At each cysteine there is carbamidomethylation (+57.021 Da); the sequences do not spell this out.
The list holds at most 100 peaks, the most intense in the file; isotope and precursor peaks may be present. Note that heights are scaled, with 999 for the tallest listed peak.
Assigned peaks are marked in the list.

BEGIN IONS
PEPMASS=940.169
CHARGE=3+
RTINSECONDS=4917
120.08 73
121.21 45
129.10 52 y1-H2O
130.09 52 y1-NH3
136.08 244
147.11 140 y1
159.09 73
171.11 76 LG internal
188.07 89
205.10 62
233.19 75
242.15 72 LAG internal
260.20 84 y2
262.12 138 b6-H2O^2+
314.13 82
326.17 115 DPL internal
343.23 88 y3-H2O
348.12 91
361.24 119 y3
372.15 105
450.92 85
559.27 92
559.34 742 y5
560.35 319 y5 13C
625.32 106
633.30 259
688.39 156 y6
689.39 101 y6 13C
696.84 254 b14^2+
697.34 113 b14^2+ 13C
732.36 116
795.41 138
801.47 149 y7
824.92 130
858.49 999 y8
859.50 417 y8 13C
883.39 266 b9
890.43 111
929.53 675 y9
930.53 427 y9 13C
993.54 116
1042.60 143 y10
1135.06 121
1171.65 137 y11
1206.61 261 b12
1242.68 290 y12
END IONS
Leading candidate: GASHTSQVDPLLGELAAELAGIEPTTLK (99%)
PTMs: none | Calculated mass: 2817.4760 Da | Matched intensity: 74% | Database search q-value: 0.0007

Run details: The protease here was trypsin. The mass spectrometer used was Q Exactive, with HCD as the fragmentation method.